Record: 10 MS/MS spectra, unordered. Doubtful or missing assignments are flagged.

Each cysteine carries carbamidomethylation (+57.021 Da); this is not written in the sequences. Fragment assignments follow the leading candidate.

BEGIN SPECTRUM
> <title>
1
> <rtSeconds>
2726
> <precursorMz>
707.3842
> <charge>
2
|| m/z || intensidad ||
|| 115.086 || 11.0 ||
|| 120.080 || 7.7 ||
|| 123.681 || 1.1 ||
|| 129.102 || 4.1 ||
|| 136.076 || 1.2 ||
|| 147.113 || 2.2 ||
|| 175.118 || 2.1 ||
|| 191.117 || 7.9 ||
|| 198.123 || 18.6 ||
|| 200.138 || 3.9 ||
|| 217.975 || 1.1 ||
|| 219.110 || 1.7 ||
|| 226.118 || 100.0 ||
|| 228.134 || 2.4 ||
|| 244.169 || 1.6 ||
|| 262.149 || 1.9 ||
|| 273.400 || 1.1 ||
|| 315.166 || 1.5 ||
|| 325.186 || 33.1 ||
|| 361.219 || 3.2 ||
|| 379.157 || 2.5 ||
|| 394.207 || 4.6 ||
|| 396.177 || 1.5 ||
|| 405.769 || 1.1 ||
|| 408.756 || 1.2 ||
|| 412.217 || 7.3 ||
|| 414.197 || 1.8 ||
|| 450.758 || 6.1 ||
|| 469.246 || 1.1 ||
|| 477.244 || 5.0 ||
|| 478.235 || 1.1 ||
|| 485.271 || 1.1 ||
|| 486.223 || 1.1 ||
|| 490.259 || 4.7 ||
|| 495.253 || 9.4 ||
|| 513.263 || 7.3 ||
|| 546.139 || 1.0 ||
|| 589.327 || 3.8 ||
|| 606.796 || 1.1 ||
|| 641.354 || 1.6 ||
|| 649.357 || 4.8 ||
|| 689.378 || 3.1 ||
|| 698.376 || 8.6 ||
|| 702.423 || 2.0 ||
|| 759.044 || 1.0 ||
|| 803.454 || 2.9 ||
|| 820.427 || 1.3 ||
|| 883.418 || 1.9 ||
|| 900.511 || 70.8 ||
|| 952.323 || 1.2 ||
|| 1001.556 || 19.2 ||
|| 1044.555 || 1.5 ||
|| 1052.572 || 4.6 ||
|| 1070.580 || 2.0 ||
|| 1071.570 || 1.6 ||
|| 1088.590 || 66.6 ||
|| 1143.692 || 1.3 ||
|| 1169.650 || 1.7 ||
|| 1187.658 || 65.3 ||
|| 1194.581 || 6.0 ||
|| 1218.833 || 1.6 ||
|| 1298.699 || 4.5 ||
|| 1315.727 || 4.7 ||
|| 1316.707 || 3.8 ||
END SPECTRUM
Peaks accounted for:
175.118,y1
198.123,a2
200.138,int QV-CO
226.118,b2
228.134,int QV
262.149,y2
315.166,int QVS
325.186,b3
361.219,y3
394.207,b4-H2O
412.217,b4
450.758,y8++
485.271,a5
490.259,y4
495.253,b5-H2O
513.263,b5
589.327,y5
649.357,y12-H2O++
698.376,precursor-NH3++
803.454,y7
900.511,y8
1001.556,y9
1070.580,y10-H2O
1071.570,y10-NH3
1088.590,y10
1169.650,y11-H2O
1187.658,y11
1298.699,y12-NH3
1315.727,y12
Likeliest peptide: PQVSTPTLVEVSR with an M+1 precursor
How sure: 90%
Alternative assignments: none
Taxon: Homo sapiens | Observed mass: 1412.754 Da (M+1 peak) | Stretches of unproven order: T7-L8

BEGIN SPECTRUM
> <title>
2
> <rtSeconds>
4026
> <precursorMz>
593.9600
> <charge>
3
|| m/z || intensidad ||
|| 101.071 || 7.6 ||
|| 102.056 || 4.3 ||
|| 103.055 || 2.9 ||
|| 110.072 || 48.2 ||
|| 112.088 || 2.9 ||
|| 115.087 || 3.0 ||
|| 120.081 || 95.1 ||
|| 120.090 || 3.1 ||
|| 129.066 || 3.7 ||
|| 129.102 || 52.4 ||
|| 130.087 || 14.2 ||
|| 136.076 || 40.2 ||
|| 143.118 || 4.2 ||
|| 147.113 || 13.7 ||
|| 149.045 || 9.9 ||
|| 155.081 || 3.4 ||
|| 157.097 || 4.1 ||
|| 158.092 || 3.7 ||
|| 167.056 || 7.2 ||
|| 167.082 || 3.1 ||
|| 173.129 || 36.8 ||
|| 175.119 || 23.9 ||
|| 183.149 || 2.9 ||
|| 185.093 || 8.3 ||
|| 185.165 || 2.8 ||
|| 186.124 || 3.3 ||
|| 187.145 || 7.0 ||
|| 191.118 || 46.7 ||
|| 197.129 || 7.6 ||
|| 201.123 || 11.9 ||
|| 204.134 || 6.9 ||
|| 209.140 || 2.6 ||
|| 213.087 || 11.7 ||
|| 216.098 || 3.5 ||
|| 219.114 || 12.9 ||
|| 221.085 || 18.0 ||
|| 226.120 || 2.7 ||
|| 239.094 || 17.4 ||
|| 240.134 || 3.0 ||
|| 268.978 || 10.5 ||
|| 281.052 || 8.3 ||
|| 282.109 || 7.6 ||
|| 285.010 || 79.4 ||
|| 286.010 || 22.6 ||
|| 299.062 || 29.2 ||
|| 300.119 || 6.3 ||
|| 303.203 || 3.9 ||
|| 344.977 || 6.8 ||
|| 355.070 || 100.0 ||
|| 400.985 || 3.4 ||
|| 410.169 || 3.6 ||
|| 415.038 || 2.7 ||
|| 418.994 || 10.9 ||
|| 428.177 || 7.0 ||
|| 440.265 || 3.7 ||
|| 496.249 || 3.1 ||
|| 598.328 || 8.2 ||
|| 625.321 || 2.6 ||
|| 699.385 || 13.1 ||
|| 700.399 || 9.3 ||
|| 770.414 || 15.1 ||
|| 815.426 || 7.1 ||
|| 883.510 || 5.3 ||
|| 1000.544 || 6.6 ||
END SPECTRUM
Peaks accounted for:
101.071,imm(Q)
110.072,imm(H)
120.081,imm(F)
129.102,y1-H2O
130.087,y1-NH3
136.076,imm(Y)
147.113,y1
186.124,y2-H2O
191.118,a2
204.134,y2
219.114,b2
282.109,int SPD-H2O
300.119,int SPD
303.203,y3
428.177,int PDSQ
440.265,y4
598.328,y6
699.385,y7
770.414,y8
883.510,y9
Likeliest peptide: AFSPDSQYLATGTHVGK with an M+1 precursor
How sure: 75%
Alternative assignments: AFSPDSQ[Deamidated]YLATGTHVGK - 15%
Taxon: Homo sapiens | Observed mass: 1778.858 Da (M+1 peak)

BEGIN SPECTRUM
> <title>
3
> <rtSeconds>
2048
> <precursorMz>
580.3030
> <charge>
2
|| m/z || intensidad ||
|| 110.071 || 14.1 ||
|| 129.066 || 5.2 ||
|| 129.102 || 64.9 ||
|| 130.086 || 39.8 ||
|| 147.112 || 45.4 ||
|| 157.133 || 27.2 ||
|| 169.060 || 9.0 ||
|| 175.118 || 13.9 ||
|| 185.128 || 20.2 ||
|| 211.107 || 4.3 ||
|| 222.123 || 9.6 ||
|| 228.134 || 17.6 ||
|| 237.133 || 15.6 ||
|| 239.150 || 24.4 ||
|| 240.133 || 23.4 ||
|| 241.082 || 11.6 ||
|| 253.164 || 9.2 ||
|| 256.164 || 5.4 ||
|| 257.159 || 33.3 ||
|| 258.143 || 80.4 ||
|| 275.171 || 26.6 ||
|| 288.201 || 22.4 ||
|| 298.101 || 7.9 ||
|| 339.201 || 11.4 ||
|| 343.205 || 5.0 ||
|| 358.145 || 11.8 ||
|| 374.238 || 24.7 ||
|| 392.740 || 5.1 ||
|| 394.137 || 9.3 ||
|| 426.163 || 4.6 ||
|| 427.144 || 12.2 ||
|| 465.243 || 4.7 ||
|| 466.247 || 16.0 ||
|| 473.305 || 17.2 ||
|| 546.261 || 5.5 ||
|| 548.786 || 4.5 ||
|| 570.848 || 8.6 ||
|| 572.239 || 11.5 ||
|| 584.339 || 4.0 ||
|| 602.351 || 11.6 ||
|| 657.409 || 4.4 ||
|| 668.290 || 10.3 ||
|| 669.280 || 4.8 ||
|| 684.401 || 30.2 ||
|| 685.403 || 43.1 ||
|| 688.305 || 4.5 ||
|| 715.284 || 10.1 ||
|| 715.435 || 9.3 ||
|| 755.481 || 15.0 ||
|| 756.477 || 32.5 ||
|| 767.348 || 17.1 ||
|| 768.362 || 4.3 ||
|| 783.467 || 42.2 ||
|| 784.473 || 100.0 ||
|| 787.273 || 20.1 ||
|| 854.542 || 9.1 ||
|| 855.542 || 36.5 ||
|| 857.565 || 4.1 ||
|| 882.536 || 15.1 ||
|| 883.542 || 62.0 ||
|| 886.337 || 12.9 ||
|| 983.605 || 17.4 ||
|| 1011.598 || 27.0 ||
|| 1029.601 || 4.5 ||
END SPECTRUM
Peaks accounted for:
129.102,y1-H2O
130.086,y1-NH3
147.112,y1
257.159,y2-H2O
258.143,y2-NH3
275.171,y2
358.145,b3-H2O
374.238,y3
572.239,b5-H2O
768.362,b7-H2O
883.542,y8
Likeliest peptide: M[Oxidation]EVVDVPVQK
How sure: 75%
Alternative assignments: none
Observed mass: 1158.591 Da

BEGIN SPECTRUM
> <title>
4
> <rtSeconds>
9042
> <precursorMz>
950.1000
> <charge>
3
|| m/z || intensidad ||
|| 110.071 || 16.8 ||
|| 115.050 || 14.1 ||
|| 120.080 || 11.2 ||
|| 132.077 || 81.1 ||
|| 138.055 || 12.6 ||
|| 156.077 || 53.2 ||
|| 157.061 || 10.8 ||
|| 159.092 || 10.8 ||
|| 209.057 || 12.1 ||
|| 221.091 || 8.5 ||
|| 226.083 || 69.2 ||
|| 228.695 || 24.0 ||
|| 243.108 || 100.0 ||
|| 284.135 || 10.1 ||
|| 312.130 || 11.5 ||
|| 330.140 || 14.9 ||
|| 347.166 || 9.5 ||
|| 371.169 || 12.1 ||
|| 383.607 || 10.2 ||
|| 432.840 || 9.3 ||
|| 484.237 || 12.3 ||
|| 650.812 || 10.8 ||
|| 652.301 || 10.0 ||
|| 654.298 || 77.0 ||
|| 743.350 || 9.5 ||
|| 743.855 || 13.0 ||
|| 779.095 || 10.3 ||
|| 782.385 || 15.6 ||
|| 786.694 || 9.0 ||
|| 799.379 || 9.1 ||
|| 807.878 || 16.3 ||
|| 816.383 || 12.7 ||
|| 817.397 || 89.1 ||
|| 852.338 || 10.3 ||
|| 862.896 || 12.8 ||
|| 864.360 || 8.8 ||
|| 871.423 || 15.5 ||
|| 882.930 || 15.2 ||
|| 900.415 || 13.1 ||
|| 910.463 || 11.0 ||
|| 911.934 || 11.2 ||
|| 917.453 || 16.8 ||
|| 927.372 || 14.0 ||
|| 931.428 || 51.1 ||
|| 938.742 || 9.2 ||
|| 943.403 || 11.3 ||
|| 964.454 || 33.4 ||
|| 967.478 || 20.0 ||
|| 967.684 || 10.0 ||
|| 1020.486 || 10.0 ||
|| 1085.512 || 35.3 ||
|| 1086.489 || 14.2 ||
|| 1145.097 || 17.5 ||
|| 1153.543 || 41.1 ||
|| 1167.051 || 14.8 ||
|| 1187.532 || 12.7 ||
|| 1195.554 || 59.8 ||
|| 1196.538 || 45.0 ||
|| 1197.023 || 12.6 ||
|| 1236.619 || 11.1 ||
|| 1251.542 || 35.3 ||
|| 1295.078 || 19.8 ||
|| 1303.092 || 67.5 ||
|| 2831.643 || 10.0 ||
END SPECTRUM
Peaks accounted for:
110.071,imm(H)
120.080,imm(F)
156.077,y1
159.092,imm(W)
221.091,int GY
226.083,b2-NH3
243.108,b2
284.135,y2
312.130,b3-H2O
330.140,b3
371.169,y3
484.237,y8++
650.812,y10++
654.298,y5
743.350,y12++
743.855,y12++ iso1
782.385,y6
862.896,y14-NH3++
871.423,y14++
910.463,y7
964.454,y15++
967.478,y8
1085.512,y17++
1153.543,y9
1167.051,y18++
1195.554,y19++
1303.092,y21++
Likeliest peptide: NQSQGYNQWQQGQFWGQKPWSQH with an M+1 precursor
How sure: 90%
Alternative assignments: none
Taxon: Homo sapiens | Observed mass: 2847.278 Da (M+1 peak) | Stretches of unproven order: N1-Q2, N7-Q8, G12-Q13, P19-W20

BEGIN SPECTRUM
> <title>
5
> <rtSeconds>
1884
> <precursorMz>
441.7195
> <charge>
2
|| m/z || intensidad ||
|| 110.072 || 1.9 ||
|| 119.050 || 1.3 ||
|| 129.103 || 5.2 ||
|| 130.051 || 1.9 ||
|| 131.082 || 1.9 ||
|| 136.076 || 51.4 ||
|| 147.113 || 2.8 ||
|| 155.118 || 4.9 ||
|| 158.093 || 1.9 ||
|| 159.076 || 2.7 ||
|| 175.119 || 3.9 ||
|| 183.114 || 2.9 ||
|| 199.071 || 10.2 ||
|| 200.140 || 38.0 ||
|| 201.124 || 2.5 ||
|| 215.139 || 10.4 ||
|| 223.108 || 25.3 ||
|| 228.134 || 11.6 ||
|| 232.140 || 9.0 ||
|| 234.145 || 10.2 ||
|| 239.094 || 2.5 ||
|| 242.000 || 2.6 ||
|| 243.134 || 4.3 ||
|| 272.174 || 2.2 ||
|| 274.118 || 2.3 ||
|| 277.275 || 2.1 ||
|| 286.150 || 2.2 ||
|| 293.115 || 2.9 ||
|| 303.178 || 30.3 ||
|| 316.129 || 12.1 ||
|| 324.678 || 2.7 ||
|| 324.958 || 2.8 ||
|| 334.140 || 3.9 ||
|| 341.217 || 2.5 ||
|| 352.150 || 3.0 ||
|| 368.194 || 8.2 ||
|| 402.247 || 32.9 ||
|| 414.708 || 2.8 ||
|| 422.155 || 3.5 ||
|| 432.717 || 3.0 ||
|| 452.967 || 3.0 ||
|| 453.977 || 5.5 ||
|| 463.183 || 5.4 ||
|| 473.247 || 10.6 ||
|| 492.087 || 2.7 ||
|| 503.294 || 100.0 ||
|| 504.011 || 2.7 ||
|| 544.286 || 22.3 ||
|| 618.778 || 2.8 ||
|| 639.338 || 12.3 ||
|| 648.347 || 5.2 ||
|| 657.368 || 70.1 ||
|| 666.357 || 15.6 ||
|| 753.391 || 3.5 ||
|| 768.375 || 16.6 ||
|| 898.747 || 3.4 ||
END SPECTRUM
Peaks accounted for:
130.051,b1
136.076,imm(Y)
158.093,y1-NH3
175.119,y1
183.114,int TV-H2O
199.071,b2-H2O
201.124,int TV
228.134,int VAG
232.140,y2
286.150,y3-NH3
303.178,y3
324.678,y6-H2O++
352.150,a3
368.194,y7-H2O++
402.247,y4
432.717,precursor-H2O++
463.183,b4-H2O
503.294,y5
648.347,y6-H2O
666.357,y6
753.391,y7
Likeliest peptide: [Acetyl]-SSYTVAGR
How sure: 99%
Alternative assignments: none
Taxon: Homo sapiens | Observed mass: 881.424 Da | Stretches of unproven order: none

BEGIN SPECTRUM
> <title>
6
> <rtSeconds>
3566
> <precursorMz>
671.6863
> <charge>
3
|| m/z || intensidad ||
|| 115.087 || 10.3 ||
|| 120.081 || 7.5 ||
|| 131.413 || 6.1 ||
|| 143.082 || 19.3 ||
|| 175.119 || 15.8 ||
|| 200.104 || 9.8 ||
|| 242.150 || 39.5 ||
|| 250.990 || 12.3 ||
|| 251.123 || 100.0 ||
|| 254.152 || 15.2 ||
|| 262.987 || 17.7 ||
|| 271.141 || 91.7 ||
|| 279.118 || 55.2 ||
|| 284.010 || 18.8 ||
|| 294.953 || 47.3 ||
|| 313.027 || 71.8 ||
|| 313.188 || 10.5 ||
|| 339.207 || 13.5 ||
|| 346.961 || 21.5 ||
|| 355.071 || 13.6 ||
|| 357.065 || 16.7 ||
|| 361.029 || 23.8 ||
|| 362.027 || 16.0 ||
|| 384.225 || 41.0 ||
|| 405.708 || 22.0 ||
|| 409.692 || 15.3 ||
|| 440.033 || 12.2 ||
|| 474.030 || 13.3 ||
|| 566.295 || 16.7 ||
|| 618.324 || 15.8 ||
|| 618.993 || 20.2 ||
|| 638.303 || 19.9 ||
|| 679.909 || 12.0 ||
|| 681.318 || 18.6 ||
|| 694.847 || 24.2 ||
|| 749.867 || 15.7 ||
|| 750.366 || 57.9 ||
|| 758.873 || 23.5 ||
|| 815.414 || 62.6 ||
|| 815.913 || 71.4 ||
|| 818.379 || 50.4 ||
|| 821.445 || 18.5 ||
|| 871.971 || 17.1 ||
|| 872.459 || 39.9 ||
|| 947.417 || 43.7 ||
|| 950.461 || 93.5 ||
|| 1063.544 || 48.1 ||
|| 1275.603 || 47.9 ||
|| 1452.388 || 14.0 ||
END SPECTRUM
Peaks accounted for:
115.087,a2
143.082,b2
175.119,y1
271.141,b3
313.188,int AQL
384.225,b4
409.692,y6++
566.295,y4
638.303,y10++
681.318,y5
694.847,y11++
749.867,y12-H2O++
750.366,y12-NH3++
758.873,y12++
815.414,y13++
815.913,y13++ iso1
818.379,y6
871.971,y14++
947.417,y7
1275.603,y10
Likeliest peptide: AAQLLQLTNLEHDVYER
How sure: 99%
Alternative assignments: none
Taxon: Homo sapiens | Observed mass: 2012.037 Da | Stretches of unproven order: T8-L10, V14-E16

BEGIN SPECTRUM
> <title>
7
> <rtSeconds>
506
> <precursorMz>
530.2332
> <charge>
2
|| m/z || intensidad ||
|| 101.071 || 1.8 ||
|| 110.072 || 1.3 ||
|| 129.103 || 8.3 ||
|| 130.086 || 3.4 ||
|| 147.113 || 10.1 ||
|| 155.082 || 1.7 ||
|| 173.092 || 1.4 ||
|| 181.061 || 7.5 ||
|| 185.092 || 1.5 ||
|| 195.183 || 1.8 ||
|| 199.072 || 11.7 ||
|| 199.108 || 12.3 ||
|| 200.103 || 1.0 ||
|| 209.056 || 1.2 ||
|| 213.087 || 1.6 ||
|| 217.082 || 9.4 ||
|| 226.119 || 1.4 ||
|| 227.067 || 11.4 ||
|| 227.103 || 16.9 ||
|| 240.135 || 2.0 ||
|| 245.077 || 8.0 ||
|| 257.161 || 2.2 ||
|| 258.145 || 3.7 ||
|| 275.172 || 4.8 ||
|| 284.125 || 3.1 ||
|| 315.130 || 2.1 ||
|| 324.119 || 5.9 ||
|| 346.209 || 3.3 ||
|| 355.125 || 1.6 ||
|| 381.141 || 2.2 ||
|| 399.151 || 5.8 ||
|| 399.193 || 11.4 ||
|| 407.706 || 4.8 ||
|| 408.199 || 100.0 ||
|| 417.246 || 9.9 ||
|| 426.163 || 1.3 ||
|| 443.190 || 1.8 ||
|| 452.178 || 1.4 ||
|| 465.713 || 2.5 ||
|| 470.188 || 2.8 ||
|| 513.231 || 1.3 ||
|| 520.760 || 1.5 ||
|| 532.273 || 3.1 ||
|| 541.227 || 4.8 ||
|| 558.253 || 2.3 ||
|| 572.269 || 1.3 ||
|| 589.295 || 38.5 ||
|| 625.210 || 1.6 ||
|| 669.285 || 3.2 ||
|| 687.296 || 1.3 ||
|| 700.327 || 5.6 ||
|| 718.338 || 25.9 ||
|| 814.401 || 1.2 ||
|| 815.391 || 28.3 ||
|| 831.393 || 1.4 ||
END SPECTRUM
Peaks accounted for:
101.071,imm(Q)
129.103,y1-H2O
130.086,y1-NH3
147.113,y1
185.092,int DP-CO
199.108,int PQ[Deamidated]-CO
200.103,int AQ
213.087,int DP
217.082,a2
227.067,b2-H2O
227.103,int PQ[Deamidated]
245.077,b2
257.161,y2-H2O
258.145,y2-NH3
275.172,y2
284.125,int PQ[Deamidated]G
315.130,int GDAA
324.119,b3-H2O
346.209,y3
399.151,int DPQ[Deamidated]G
399.193,y8-H2O++
408.199,y8++
417.246,y4
465.713,y9++
470.188,int PQ[Deamidated]GDA
532.273,y5
541.227,int PQ[Deamidated]GDAA
572.269,y6-NH3
589.295,y6
625.210,b6-H2O
700.327,y7-H2O
718.338,y7
815.391,y8
Likeliest peptide: EDPQ[Deamidated]GDAAQK
How sure: 99%
Alternative assignments: none
Taxon: Homo sapiens | Observed mass: 1058.452 Da | Stretches of unproven order: none

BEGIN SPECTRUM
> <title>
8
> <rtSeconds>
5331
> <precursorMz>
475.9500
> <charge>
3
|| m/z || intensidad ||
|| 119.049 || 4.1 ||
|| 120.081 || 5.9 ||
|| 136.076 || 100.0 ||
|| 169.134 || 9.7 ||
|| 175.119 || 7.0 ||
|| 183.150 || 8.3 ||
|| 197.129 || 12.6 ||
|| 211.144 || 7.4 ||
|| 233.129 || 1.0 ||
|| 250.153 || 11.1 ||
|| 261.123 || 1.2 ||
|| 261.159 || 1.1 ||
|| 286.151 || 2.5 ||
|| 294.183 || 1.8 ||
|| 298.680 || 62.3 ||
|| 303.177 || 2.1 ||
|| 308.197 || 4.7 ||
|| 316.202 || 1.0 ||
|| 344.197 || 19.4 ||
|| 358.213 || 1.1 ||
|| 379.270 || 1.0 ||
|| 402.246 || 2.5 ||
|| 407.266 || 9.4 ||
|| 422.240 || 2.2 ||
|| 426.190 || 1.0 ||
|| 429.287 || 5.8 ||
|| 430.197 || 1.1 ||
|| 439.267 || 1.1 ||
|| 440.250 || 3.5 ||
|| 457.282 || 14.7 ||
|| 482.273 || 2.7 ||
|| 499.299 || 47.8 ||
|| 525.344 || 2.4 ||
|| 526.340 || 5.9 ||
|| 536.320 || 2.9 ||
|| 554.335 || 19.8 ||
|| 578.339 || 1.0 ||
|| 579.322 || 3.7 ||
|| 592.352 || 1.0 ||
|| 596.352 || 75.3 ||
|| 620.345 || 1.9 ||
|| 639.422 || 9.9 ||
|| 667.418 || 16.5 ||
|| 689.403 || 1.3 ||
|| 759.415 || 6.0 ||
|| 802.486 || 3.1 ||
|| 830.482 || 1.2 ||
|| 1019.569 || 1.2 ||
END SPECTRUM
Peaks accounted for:
120.081,imm(F)
136.076,imm(Y)
169.134,int PV-CO
175.119,y1
183.150,a2
197.129,int PV
211.144,b2
233.129,int YP-CO
250.153,y4++
261.123,int YP
261.159,int FL
286.151,y2-NH3
294.183,int PPV
298.680,y5++
303.177,y2
308.197,b3
344.197,int PVF
379.270,a4
402.246,y3
407.266,b4
422.240,int PPVQ
457.282,int LPVF
482.273,y4-NH3
499.299,y4
526.340,a5
536.320,b5-H2O
554.335,b5
579.322,y5-NH3
596.352,y5
620.345,int PVFLY
639.422,a6
667.418,b6
759.415,y6
802.486,a7
830.482,b7
1019.569,y8
Likeliest peptide: PLPVFLYPPVQR
How sure: 90%
Alternative assignments: none
Taxon: Homo sapiens | Observed mass: 1424.828 Da | Stretches of unproven order: P1-L2

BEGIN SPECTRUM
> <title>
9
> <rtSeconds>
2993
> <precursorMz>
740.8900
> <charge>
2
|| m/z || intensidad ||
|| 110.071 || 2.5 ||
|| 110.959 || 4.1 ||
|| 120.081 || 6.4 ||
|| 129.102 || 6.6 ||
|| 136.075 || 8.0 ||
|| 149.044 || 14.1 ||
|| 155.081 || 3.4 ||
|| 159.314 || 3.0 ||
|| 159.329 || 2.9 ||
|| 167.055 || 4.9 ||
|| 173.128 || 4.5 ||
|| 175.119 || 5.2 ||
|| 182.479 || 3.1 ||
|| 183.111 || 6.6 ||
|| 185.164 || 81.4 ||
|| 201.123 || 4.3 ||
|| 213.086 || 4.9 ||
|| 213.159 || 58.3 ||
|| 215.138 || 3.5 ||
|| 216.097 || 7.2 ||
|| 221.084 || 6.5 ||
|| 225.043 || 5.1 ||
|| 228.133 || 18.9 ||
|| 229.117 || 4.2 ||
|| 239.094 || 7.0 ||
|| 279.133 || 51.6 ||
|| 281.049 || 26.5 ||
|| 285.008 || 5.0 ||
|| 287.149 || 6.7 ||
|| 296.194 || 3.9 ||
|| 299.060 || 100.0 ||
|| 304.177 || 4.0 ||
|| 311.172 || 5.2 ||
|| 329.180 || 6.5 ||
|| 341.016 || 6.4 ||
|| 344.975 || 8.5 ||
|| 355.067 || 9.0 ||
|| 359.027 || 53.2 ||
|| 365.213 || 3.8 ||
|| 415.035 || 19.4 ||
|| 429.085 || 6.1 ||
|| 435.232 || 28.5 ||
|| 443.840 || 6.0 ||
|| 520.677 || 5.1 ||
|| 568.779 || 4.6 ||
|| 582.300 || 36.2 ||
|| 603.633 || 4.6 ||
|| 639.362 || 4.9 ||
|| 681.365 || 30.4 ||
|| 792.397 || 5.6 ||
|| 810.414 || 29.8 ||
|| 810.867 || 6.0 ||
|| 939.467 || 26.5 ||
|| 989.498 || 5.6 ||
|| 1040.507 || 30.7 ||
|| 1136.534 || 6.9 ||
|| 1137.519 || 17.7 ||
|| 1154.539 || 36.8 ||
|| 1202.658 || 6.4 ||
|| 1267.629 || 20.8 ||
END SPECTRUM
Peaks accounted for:
120.081,imm(F)
136.075,imm(Y)
185.164,a2
201.123,int EV-CO
213.159,b2
216.097,int NT
228.133,int IN
229.117,int EV
279.133,y2
304.177,int FR
311.172,int INT-H2O
329.180,int INT
435.232,y3
568.779,y9-H2O++
582.300,y4
681.365,y5
792.397,y6-H2O
810.414,y6
939.467,y7
1040.507,y8
1136.534,y9-H2O
1137.519,y9-NH3
1154.539,y9
1267.629,y10
Likeliest peptide: LVINTEEVFRPY with an M+1 precursor
How sure: 90%
Alternative assignments: none
Taxon: Homo sapiens | Observed mass: 1479.765 Da (M+1 peak) | Stretches of unproven order: L1-V2, P11-Y12

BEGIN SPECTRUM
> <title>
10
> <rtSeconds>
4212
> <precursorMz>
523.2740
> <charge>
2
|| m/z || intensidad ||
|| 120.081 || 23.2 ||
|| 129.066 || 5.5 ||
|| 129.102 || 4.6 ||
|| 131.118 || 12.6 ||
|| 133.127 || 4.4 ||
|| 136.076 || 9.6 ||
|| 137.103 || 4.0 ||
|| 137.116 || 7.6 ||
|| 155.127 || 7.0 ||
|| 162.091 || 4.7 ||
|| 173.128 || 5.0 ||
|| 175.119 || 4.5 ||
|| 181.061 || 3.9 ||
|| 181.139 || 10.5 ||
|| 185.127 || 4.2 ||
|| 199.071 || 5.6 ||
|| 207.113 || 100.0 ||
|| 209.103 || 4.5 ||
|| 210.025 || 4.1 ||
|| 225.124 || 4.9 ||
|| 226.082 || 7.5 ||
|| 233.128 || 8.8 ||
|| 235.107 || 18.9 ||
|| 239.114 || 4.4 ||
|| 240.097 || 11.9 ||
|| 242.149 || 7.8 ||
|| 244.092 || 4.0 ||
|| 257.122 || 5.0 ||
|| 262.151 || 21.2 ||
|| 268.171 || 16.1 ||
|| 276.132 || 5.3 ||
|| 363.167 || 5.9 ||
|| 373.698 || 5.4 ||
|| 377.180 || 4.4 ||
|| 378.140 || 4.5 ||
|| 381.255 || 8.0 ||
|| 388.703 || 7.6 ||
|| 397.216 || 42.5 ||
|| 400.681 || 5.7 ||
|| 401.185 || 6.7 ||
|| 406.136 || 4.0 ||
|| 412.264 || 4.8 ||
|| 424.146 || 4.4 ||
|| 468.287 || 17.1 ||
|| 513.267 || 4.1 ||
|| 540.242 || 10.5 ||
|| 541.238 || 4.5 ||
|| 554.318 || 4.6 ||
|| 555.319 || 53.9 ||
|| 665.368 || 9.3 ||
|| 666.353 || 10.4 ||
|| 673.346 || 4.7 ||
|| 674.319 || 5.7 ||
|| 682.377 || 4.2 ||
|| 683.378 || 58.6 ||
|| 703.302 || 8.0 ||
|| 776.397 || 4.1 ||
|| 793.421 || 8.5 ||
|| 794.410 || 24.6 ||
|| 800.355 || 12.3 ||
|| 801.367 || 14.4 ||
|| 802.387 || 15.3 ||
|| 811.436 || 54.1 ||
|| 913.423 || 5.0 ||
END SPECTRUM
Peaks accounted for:
120.081,imm(F)
129.102,y1-H2O
136.076,imm(Y)
207.113,a2
235.107,b2
397.216,y7-H2O++
793.421,y7-H2O
794.410,y7-NH3
811.436,y7
Likeliest peptide: YAKQSSFSK
How sure: 55%
Alternative assignments: none
Observed mass: 1044.533 Da

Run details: Taxon: Homo sapiens. Fragmentation mode: HCD.